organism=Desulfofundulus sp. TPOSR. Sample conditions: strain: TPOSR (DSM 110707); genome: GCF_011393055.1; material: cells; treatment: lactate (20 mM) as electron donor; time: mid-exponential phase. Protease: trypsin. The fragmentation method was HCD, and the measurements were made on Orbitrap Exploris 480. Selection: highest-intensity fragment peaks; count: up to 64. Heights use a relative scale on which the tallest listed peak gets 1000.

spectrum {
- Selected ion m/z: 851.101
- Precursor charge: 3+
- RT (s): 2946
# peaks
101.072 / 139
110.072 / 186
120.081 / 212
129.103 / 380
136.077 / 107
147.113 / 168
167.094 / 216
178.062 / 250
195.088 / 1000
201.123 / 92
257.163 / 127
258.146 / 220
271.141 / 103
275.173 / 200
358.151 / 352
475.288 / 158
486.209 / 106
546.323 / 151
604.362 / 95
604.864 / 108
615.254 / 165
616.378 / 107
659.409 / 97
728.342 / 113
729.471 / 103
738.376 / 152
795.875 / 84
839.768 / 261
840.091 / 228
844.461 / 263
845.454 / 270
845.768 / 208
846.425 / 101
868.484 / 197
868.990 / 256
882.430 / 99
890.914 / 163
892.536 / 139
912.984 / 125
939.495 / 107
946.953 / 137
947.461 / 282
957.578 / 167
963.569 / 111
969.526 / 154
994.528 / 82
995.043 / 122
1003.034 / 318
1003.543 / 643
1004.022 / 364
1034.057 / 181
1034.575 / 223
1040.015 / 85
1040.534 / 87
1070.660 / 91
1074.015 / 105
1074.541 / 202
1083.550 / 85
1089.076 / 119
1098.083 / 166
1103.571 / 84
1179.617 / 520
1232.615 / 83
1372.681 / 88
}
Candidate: GHYQEIMEQLDHLNALLASIQK
Probability correct: 90%
Mods: none
Molecular formula: C112H179N31O35S
Matched intensity: 41%
Bonds covered: 13 of 21
Protein: Metallo-beta-lactamase family protein (SAMN02745219_00658, A0A1M6CFG6)
Neutral mass: 2550.281 Da
Order not shown by the fragments: G1-H2, M7-D11, N14-L16, S19-I20
Labelled peaks: 101.072 -> immonium Q | 110.072 -> immonium H | 129.103 -> y_1-18 | 136.077 -> immonium Y | 147.113 -> y_1 | 167.094 -> a_2 | 195.088 -> b_2 | 257.163 -> y_2-18 | 258.146 -> y_2-17 | 275.173 -> y_2 | 358.151 -> b_3 | 475.288 -> y_4 | 486.209 -> b_4 | 546.323 -> y_5 | 604.362 -> y_11^2+ | 604.864 -> y_11^2+ M+1 | 615.254 -> b_5 | 659.409 -> y_6 | 728.342 -> b_6 | 946.953 -> b_16^2+ | 947.461 -> b_16^2+ M+1 | 957.578 -> y_9 | 1070.660 -> y_10 | 1074.015 -> b_19-17^2+ | 1089.076 -> y_19-17^2+